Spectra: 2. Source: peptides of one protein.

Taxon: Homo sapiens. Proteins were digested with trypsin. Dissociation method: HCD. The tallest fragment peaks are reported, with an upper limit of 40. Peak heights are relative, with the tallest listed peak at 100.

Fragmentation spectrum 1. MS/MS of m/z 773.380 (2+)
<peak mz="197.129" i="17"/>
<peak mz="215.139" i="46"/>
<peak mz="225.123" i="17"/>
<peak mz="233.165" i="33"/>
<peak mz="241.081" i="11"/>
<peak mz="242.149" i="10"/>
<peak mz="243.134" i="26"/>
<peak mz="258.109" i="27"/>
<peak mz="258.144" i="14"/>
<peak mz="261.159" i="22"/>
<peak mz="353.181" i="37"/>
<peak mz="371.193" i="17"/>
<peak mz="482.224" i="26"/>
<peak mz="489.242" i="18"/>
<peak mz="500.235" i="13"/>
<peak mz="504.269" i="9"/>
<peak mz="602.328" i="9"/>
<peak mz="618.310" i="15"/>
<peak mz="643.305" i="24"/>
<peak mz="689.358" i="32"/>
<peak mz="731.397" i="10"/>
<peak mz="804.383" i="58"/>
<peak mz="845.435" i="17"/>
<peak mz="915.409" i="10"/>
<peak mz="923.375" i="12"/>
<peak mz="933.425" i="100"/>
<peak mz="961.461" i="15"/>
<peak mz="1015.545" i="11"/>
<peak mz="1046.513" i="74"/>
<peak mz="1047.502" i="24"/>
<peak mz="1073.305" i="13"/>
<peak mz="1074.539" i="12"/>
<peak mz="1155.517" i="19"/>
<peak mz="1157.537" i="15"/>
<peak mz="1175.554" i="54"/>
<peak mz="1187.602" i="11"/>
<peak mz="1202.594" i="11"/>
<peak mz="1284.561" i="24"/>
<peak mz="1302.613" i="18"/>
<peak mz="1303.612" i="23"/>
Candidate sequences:
1) ELQELQ[Deamidated]DSLNAER (confident)
Interpreted peaks: a2 = 215.14, b2-H2O = 225.12, LQ internal = 242.15, b2 = 243.13, QE internal = 258.11, b3-H2O = 353.18, b3 = 371.19, b4-H2O = 482.22, y4 = 489.24, b4 = 500.24, y5 = 602.33, y11-H2O++ = 643.31, y6 = 689.36, y7 = 804.38, y8-H2O = 915.41, y8 = 933.43, y9 = 1046.51, y10-H2O = 1157.54, y10 = 1175.55, y11 = 1303.61

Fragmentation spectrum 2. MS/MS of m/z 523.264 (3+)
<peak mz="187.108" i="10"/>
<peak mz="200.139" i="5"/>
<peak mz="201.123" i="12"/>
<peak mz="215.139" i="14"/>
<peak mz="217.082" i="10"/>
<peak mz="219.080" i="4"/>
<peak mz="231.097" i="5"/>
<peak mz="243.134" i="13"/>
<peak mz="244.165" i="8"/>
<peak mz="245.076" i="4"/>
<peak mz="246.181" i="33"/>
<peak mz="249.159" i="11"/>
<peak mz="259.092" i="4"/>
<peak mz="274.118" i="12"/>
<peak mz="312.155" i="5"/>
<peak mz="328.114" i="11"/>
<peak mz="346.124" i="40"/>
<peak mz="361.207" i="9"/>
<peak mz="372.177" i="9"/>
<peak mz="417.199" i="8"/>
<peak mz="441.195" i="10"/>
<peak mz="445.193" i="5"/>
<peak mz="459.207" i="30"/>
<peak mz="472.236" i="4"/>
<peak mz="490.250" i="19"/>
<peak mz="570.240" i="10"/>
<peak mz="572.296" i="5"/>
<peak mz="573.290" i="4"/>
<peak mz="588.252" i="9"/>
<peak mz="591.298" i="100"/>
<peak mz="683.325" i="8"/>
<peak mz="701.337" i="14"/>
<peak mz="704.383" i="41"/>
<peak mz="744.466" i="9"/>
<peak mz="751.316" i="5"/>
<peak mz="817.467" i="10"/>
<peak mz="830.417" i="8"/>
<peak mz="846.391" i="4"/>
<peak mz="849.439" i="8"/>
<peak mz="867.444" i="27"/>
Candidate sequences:
1) LSQ[Deamidated]ELEYLTEDVK (confident)
Interpreted peaks: b2 = 201.12, LT internal = 215.14, SQ[Deamidated] internal = 217.08, TE internal = 231.10, EL internal = 243.13, ED internal = 245.08, y2 = 246.18, Q[Deamidated]E internal = 259.09, b3-H2O = 312.16, SQ[Deamidated]E-H2O internal = 328.11, SQ[Deamidated]E internal = 346.12, y3 = 361.21, Q[Deamidated]EL internal = 372.18, b4-H2O = 441.20, TEDV internal = 445.19, b4 = 459.21, y4-H2O = 472.24, y4 = 490.25, b5 = 572.30, y5-H2O = 573.29, y5 = 591.30, b6-H2O = 683.33, b6 = 701.34, y6 = 704.38, b7-H2O = 846.39, y7-H2O = 849.44, y7 = 867.44

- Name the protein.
  Nucleoprotein TPR (TPR, P12270).